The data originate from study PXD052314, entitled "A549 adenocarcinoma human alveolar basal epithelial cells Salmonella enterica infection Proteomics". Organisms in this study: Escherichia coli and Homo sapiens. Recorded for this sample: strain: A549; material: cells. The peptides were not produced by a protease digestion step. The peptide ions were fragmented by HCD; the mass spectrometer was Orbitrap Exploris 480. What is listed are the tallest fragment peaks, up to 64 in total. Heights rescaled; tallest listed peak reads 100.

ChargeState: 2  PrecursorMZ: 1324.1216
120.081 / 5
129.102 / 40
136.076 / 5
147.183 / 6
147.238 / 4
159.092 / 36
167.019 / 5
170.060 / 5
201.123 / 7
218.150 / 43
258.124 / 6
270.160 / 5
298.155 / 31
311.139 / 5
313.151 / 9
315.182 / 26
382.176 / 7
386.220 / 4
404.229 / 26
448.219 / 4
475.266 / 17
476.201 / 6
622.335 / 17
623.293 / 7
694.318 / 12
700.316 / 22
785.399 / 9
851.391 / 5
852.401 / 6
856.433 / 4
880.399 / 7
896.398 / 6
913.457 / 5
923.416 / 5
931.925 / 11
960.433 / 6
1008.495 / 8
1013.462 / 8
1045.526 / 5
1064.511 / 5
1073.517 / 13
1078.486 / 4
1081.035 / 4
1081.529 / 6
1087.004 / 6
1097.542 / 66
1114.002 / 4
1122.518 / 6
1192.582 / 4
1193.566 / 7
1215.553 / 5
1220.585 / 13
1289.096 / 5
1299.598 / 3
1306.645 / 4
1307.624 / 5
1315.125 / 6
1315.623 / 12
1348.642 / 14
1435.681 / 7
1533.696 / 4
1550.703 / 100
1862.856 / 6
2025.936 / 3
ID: GWNEGRPYLFQSDPSGAYFAWKA (0.99)
Calculated monoisotopic mass: 2646.2292 Da
Intensity explained: 74%
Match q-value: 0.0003
Protein match: Proteasome subunit alpha type-2 (PSMA2, P25787)
Protein positions: 138-160
Taxon: Homo sapiens
Fragment annotation:
120.081 / 5 = F immonium
129.102 / 40 = unassigned
136.076 / 5 = Y immonium
147.183 / 6 = unassigned
147.238 / 4 = unassigned
159.092 / 36 = W immonium
167.019 / 5 = unassigned
170.060 / 5 = unassigned
201.123 / 7 = y2-NH3
218.150 / 43 = y2
258.124 / 6 = AW internal
270.160 / 5 = unassigned
298.155 / 31 = unassigned
311.139 / 5 = YF internal
313.151 / 9 = PSGA internal
315.182 / 26 = WK internal
382.176 / 7 = AYF internal
386.220 / 4 = y3-H2O
404.229 / 26 = y3
448.219 / 4 = unassigned
475.266 / 17 = y4
476.201 / 6 = unassigned
622.335 / 17 = y5
623.293 / 7 = unassigned
694.318 / 12 = unassigned
700.316 / 22 = b6
785.399 / 9 = y6
851.391 / 5 = unassigned
852.401 / 6 = unassigned
856.433 / 4 = y7
880.399 / 7 = unassigned
896.398 / 6 = unassigned
913.457 / 5 = y8
923.416 / 5 = b17-NH3++
931.925 / 11 = b17++
960.433 / 6 = b8
1008.495 / 8 = unassigned
1013.462 / 8 = b18++
1045.526 / 5 = a9
1064.511 / 5 = unassigned
1073.517 / 13 = b9
1078.486 / 4 = b19-NH3++
1081.035 / 4 = y19++
1081.529 / 6 = y19++ iso1
1087.004 / 6 = unassigned
1097.542 / 66 = y10
1114.002 / 4 = b20-NH3++
1122.518 / 6 = b20++
1192.582 / 4 = unassigned
1193.566 / 7 = y21-H2O++
1215.553 / 5 = b21++
1220.585 / 13 = b10
1289.096 / 5 = unassigned
1299.598 / 3 = y12
1306.645 / 4 = unassigned
1307.624 / 5 = unassigned
1315.125 / 6 = prec-H2O++
1315.623 / 12 = prec-H2O++ iso1
1348.642 / 14 = b11
1435.681 / 7 = b12
1533.696 / 4 = unassigned
1550.703 / 100 = b13
1862.856 / 6 = b17
2025.936 / 3 = unassigned